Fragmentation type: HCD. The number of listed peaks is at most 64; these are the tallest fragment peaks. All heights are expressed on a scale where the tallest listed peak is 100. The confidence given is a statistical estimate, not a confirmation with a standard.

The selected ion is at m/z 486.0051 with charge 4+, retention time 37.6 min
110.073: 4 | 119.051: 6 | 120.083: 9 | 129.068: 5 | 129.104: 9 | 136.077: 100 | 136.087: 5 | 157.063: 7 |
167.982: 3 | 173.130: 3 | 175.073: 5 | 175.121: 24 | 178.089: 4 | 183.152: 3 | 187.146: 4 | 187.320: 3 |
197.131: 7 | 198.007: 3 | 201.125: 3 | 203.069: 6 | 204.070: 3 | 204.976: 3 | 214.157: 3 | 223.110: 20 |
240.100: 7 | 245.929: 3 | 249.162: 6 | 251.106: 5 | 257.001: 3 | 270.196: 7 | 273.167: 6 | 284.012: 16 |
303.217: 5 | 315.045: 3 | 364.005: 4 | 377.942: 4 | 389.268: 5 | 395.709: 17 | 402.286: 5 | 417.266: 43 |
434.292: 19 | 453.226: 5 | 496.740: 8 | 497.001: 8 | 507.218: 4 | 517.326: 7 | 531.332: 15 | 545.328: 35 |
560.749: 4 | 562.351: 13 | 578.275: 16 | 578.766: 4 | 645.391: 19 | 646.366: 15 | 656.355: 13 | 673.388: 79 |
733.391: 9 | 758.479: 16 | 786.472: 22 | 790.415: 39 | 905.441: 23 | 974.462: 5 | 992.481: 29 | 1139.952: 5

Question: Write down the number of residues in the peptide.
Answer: Peptide length = 16 residues.

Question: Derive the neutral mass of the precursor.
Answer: 1939.991 Da, i.e. (m/z − 1.00728) × 4.

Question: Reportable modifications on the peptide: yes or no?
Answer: None.

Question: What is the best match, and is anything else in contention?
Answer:
#1 RLFQQIYSDGSDEVKR (very strong, 99%)

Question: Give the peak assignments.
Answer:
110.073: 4 unknown | 119.051: 6 unknown | 120.083: 9 imm(F) | 129.068: 5 unknown | 129.104: 9 unknown | 136.077: 100 imm(Y) | 136.087: 5 unknown | 157.063: 7 unknown |
167.982: 3 unknown | 173.130: 3 unknown | 175.073: 5 SD-CO internal | 175.121: 24 y1 | 178.089: 4 unknown | 183.152: 3 unknown | 187.146: 4 unknown | 187.320: 3 unknown |
197.131: 7 unknown | 198.007: 3 unknown | 201.125: 3 unknown | 203.069: 6 SD internal | 204.070: 3 unknown | 204.976: 3 unknown | 214.157: 3 unknown | 223.110: 20 YS-CO internal |
240.100: 7 unknown | 245.929: 3 unknown | 249.162: 6 unknown | 251.106: 5 YS internal | 257.001: 3 unknown | 270.196: 7 b2 | 273.167: 6 b4++ | 284.012: 16 unknown |
303.217: 5 y2 | 315.045: 3 unknown | 364.005: 4 unknown | 377.942: 4 unknown | 389.268: 5 a3 | 395.709: 17 y7++ | 402.286: 5 y3 | 417.266: 43 b3 |
434.292: 19 unknown | 453.226: 5 y8++ | 496.740: 8 y9++ | 497.001: 8 unknown | 507.218: 4 unknown | 517.326: 7 unknown | 531.332: 15 y4 | 545.328: 35 b4 |
560.749: 4 unknown | 562.351: 13 unknown | 578.275: 16 y10++ | 578.766: 4 unknown | 645.391: 19 a5 | 646.366: 15 y5 | 656.355: 13 b5-NH3 | 673.388: 79 b5 |
733.391: 9 y6 | 758.479: 16 a6 | 786.472: 22 b6 | 790.415: 39 y7 | 905.441: 23 y8 | 974.462: 5 y9-H2O | 992.481: 29 y9 | 1139.952: 5 unknown

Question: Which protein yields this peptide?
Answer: Protein SGT1 homolog (SUGT1, Q9Y2Z0), residues 311 to 326.

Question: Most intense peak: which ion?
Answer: mz=136.077; ion=imm(Y); description=the immonium ion of tyrosine